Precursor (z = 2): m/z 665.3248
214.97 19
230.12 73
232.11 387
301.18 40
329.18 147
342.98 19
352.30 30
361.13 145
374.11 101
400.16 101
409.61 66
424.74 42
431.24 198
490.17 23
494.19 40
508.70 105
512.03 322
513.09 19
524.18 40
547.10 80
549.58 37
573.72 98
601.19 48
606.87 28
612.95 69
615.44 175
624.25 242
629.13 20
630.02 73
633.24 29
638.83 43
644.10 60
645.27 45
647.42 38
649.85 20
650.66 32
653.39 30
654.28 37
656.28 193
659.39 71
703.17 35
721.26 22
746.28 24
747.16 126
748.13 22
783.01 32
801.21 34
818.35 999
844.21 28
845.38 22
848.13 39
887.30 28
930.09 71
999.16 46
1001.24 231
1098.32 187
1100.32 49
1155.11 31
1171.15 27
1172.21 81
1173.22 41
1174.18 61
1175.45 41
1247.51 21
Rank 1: (tmt)-VAFRDC(triox)EGR
Confidence in the match: highly likely
Modified residues: a TMT 6/10/11-plex tag on the N-terminus and trioxidation on C6
Formula: C51[13C]4H89N16[15N]O19S
Calculated mass: 1328.6346 Da
Mass error: +0.3 ppm
Share of listed intensity explained: 53%
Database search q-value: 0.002
Source protein: Fascin (Fscn1, Q61553)
Taxon: Mus musculus
Observed mass: 1328.635 Da
Peak identities:
  214.97 y2-17
  232.11 y2
  301.18 a1
  329.18 b1
  342.98 y3-18
  361.13 y3
  400.16 b2
  494.19 y4-18
  512.03 y4
  513.09 y4 iso1
  547.10 b3
  656.28 parent-18^2
  703.17 b4
  801.21 b5-17
  818.35 b5
  1001.24 y8
  1098.32 b7

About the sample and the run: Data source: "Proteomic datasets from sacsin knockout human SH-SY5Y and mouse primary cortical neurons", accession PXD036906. Organism of origin: Mus musculus. Proteolysis was carried out with trypsin. Frag. method: CID. Fragment m/z values are accurate only to about 0.5.